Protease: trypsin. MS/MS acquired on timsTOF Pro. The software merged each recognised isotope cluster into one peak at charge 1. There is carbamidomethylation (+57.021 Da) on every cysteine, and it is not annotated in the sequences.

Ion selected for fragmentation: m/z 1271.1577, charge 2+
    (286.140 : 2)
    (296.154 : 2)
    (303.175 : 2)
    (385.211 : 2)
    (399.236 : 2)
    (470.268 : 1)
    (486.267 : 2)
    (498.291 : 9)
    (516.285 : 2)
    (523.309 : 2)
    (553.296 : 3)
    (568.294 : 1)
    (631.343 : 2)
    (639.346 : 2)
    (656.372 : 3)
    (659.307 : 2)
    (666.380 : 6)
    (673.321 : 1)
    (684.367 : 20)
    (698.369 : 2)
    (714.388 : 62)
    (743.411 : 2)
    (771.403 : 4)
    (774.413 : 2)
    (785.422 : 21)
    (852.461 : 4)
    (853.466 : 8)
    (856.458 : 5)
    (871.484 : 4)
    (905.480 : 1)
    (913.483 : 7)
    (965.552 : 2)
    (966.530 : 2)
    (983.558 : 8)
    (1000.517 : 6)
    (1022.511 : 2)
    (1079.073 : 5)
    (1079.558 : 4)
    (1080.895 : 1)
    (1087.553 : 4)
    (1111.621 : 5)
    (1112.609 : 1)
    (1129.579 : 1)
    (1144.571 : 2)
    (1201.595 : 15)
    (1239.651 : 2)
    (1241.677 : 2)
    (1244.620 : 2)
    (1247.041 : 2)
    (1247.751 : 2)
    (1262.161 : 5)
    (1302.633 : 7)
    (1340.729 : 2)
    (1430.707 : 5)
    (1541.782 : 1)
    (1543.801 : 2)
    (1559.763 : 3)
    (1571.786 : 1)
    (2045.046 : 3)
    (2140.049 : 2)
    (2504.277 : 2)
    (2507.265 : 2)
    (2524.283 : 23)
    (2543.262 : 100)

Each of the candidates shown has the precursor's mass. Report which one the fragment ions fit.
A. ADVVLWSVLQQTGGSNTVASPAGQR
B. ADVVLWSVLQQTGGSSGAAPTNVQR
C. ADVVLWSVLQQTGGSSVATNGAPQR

ADVVLWSVLQQTGGSSGAAPTNVQR, candidate B. Looking at matched b and y ions, we get 20 for A, 25 for B and 20 for C.

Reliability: 99%
Matched peaks:
y2	303.175
y4	516.285
y6	714.388
y7	785.422
y8	856.458
y9	913.483
y10	1000.517
y11	1087.553
y12	1144.571
y13	1201.595
y14	1302.633
y15	1430.707
y20++	1022.511
y21++	1079.073
b3	286.140
b4	385.211
b5	498.291
b6	684.367
b7	771.403
b9	983.558
b10	1111.621
b11	1239.651
b12	1340.729
b15	1541.782
b22	2140.049
b8-H2O	852.461
b9-H2O	965.552
a6	656.372
a7	743.411
prec-H2O++	1262.161
internal-VLW	399.236
internal-VLWS	486.267